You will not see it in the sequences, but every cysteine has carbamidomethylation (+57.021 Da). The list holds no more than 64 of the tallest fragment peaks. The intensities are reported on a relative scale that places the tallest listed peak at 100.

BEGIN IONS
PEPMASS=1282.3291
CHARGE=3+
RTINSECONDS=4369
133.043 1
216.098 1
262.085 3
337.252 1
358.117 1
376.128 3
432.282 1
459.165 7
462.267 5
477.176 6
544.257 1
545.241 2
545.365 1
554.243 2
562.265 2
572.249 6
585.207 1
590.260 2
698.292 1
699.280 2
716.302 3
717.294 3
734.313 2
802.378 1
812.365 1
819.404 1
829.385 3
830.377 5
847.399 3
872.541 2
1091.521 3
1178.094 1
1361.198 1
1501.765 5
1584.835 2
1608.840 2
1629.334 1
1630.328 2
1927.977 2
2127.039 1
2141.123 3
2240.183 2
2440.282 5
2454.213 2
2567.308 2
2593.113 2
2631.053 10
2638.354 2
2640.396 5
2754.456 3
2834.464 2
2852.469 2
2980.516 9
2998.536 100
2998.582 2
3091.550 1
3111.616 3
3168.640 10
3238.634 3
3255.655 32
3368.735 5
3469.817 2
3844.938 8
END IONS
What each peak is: y4 (432.282); y5 +I (545.365); y8 +VEV (872.541); y15 (1608.840); y19 (2141.123); y20 +V (2240.183); y22 +SL (2440.282); y24 +SI (2640.396); y25 +N (2754.456); y27 +PF (2998.582); y29^2+ +GI (1584.835); y32 +TIS (3469.817); b2 +CT (262.085); b3 +N (376.128); b4 +T (477.176); b5 +I (590.260); b7 +SG (734.313); b8 +I (847.399); b10 +PF (1091.521); b3-H2O (358.117); b4-H2O (459.165); b5-H2O (572.249); b7-H2O (716.302); b7-NH3 (717.294); b8-H2O (829.385); b8-NH3 (830.377); a1 (133.043); a5 (562.265); a8 (819.404); TN internal (216.098)
Candidate sequences:
#1 CTNTISGIPFNSISLVNVYRPGVHCADVEVIATLK (99%)
Modified residues: only the fixed ones
Error: +0.1 ppm
Share of listed intensity explained: 27%
Source protein: Chemokine subfamily B Cys-X-Cys (Ppbp, Q9EQI5)
Organism: Mus musculus
Measured neutral mass: 3843.965 Da

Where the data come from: The origin of the sample is Mus musculus. Protease: trypsin. The peptides were measured on Q Exactive.